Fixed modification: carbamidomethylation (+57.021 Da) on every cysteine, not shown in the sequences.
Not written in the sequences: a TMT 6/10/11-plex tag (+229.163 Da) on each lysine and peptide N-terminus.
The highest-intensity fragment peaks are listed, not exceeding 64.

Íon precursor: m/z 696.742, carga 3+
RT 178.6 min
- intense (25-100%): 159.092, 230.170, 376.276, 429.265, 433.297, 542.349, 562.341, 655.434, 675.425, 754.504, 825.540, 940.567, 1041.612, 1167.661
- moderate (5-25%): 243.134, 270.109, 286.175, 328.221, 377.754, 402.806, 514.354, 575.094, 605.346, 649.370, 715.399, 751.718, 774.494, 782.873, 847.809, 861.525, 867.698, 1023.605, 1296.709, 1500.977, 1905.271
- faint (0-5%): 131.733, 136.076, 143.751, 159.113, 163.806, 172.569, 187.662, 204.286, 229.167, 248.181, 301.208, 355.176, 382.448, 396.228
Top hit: AQILVADTWSVLEGK
Confidence: 99%
Elemental formula: C90[13C]8H160N20[15N]2O27
Taxon: Homo sapiens
Neutral mass: 2087.204 Da
Labelled peaks:
Imm-W: 159.092
cleaved tag: 230.170
int. LE: 243.134
b1: 301.208
y1: 376.276
b2: 429.265
y2: 433.297
a3: 514.354
b3: 542.349
y3: 562.341
b4: 655.434
y4: 675.425
b5: 754.504
y5: 774.494
b6: 825.540
y6: 861.525
b7: 940.567
b8-18: 1023.605
b8: 1041.612
b10-18: 1296.709

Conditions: Organism(s): Homo sapiens. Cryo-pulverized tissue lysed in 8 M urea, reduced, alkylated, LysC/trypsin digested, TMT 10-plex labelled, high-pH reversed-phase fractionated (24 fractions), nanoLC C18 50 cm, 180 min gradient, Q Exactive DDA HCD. Sample details: material: lung tissue; clinical group: never-smoker lung adenocarcinoma without EGFR or ALK alteration; extract: tryptic peptides, high-pH reversed-phase fraction, global proteome; fraction: 14. Peptides were produced with trypsin as the protease. Instrument = Q Exactive; fragmentation = HCD.